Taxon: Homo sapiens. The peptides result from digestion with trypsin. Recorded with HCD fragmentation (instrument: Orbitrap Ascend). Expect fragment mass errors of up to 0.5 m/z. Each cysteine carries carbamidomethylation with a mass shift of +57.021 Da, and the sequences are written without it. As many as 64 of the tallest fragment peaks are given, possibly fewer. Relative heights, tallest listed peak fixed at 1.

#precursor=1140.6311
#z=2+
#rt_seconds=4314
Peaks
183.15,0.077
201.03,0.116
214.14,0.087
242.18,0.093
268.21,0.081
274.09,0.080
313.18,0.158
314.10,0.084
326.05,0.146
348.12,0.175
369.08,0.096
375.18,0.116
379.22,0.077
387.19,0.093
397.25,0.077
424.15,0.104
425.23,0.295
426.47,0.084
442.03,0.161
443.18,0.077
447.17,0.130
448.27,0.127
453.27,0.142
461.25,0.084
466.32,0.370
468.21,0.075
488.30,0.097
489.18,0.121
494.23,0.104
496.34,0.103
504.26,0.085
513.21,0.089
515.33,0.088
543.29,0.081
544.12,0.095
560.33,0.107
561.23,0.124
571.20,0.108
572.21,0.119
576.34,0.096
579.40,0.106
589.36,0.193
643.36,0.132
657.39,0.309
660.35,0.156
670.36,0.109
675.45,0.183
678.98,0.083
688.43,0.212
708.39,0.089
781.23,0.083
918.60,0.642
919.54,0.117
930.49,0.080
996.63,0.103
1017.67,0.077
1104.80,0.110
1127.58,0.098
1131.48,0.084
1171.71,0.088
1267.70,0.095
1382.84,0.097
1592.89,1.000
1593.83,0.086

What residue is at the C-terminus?
K = lysine.

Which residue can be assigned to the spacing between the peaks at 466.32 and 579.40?
The spacing comes out at 113.08. That corresponds to leucine or isoleucine (L/I), residue mass 113.08.

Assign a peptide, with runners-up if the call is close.
* QLAEFVPLDYSVPIEIPTIK(+8.01) (very high, 99%)

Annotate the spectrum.
y2 (268.21), y4 (466.32), y5 (579.40), y6 (708.39), y8 (918.60), y9 (1017.67), y10 (1104.80), y11 (1267.70), y12 (1382.84), y14 (1592.89), b2 (242.18), b3 (313.18), b5 (589.36), b6 (688.43), b4-H2O (424.15), b4-NH3 (425.23), b5-H2O (571.20), b5-NH3 (572.21), b6-H2O (670.36), b9-NH3 (996.63), a2 (214.14), a5 (561.23), a6 (660.35), p-H2O²⁺ (1131.48), y8 M+1 (919.54), y14 M+1 (1593.83)

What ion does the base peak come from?
You are looking at y14 at m/z 1592.89, which corresponds to the last 14 residues (PLDYSVPIEIPTIK), charge 1+.

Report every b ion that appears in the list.
b2, b3, b5 and b6.